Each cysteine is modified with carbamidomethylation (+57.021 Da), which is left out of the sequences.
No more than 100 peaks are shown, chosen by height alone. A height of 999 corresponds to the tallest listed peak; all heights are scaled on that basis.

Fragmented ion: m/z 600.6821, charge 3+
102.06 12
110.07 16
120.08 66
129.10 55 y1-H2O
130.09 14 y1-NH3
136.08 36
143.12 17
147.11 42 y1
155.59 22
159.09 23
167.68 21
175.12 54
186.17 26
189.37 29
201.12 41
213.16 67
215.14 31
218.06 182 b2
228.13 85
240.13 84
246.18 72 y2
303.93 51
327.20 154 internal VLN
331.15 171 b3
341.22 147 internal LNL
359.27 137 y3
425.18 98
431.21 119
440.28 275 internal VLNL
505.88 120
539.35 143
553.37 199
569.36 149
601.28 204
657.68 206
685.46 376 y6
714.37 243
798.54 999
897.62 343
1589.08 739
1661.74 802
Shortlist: {"GCIVSSDLAVLNLVIVK": "99%"}
Elemental formula: C80H142N20O24S | Matched intensity: 24% | Cleavages seen: 6 of 16 | Source protein: 40S ribosomal protein S6 (PPAR00522_LOCUS1364, A0A7S0UK36) | Precursor neutral mass: 1799.024 Da | Residues whose order the peaks leave open: G1-C2, V4-L11, N12-V14

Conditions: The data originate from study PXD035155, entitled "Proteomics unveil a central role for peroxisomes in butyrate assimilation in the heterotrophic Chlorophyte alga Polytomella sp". The analysed material came from Polytomella sp. SAG 198.80. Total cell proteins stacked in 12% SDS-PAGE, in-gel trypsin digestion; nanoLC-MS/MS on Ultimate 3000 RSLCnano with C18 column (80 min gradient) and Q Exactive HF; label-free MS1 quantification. The peptides result from digestion with trypsin. The spectra were recorded on Q Exactive HF.